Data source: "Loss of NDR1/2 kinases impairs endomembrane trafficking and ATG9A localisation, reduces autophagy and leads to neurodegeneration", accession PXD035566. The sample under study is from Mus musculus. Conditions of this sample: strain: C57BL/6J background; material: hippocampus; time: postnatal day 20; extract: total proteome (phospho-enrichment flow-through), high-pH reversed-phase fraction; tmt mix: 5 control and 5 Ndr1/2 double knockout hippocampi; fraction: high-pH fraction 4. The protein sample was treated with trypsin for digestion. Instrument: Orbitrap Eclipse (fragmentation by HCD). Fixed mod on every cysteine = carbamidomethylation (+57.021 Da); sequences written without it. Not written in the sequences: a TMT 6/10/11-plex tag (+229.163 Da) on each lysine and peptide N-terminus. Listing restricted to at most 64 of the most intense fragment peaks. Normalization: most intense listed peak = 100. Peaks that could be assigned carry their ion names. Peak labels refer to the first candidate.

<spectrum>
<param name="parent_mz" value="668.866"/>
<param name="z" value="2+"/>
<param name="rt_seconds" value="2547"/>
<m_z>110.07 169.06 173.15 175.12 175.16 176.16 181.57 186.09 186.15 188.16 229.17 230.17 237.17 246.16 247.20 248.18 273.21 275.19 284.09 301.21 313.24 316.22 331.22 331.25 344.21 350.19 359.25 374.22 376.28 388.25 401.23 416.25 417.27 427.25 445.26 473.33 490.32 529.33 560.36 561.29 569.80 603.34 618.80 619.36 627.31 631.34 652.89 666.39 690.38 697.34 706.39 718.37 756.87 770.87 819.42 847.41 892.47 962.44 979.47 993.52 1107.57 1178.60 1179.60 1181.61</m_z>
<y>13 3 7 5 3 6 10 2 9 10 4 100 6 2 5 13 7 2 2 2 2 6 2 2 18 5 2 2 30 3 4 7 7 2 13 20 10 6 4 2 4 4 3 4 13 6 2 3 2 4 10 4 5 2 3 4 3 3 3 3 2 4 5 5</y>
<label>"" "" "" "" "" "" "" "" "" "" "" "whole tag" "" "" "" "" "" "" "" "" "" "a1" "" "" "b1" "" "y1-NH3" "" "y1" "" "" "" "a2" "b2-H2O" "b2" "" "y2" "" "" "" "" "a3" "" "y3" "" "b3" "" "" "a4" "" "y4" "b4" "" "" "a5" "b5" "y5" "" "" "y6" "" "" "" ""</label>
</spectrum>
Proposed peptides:
1) NTWSENK	very strong, 99%
Modified residues: only the fixed ones
Calculated mass: 1335.7189 Da
Observed mass: 1335.717 Da
Order not shown by the fragments: none